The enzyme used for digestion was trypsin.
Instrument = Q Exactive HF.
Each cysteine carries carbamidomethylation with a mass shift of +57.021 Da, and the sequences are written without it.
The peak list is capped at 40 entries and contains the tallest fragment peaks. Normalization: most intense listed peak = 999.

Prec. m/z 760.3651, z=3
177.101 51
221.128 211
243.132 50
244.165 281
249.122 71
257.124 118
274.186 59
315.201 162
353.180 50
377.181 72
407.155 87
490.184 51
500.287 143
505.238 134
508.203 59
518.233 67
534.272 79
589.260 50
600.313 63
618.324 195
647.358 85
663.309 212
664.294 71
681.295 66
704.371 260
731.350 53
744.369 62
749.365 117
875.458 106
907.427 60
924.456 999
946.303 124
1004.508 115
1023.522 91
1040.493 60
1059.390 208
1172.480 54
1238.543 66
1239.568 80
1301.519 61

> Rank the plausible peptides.
  TFQQLMSGFDTVYGGFGQAPK: 99%

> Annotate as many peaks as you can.
221.128 is a2 | 244.165 is y2 | 249.122 is b2 | 257.124 is int. QQ | 315.201 is y3 | 377.181 is b3 | 407.155 is int. SGFD | 500.287 is y5 | 505.238 is b4 | 600.313 is b5-H2O | 618.324 is b5 | 704.371 is y7 | 731.350 is b6-H2O | 744.369 is y8-NH3 | 749.365 is b6 | 907.427 is y9-NH3 | 924.456 is y9 | 1023.522 is y10 | 1040.493 is b9 | 1238.543 is b11-H2O

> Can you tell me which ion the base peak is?
Peak at m/z 924.456, assigned y9: the last 9 residues (YGGFGQAPK), charge 1+.